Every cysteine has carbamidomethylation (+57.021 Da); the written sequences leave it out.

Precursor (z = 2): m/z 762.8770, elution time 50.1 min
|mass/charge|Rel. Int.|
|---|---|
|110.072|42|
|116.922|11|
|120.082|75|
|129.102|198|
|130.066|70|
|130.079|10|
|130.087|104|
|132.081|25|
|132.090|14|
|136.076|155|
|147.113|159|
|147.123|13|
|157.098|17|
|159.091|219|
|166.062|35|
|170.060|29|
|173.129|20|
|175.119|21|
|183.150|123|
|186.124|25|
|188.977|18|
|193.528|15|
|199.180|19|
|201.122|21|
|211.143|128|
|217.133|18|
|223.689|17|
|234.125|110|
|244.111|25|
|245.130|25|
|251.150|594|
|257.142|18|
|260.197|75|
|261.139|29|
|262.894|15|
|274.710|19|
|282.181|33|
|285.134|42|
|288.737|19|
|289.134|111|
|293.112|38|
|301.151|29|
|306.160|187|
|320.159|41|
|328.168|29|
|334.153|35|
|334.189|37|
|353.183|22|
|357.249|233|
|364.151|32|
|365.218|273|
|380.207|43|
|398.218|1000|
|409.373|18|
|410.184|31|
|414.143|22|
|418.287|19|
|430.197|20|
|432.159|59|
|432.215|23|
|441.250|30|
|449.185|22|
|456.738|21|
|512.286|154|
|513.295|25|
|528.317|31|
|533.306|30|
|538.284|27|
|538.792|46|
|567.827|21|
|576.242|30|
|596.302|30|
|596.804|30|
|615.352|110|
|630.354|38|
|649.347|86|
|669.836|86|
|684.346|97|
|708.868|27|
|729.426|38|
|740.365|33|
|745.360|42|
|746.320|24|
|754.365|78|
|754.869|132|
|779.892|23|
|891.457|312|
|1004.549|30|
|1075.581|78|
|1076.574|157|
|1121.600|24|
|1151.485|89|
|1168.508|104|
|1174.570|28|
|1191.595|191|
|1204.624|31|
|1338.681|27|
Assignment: WFDGKEFSGNPIK
Confidence: very high, 99%
Modified residues: none
Chemical formula: C72H101N17O20
Calculated mass: 1523.7409 Da
Protein match: RNA-binding protein FUS (FUS, P35637)
Location: 353-365
Measured neutral mass: 1523.739 Da
Order not shown by the fragments: G4-K5, E6-F7, G9-N10
Peak annotations: y1 (147.113), y2 (260.197), y3 (357.249), y5 (528.317), y6 (615.352), y8 (891.457), y10 (1076.574), y10++ (538.792), y11 (1191.595), y11++ (596.302), y12 (1338.681), y12++ (669.836), b2 (334.153), b3 (449.185), b10 (1168.508), y1-H2O (129.102), y1-NH3 (130.087), y11-NH3 (1174.570), b6-NH3 (746.320), b10-NH3 (1151.485), b10-NH3++ (576.242), a2 (306.160), prec-NH3++ (754.365), internal DGK (301.151), internal EFS (364.151), immonium F (120.082), immonium W (159.091), y11++ iso1 (596.804), prec-NH3++ iso1 (754.869)

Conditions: The origin of the sample is Homo sapiens. Fragmentation type: HCD.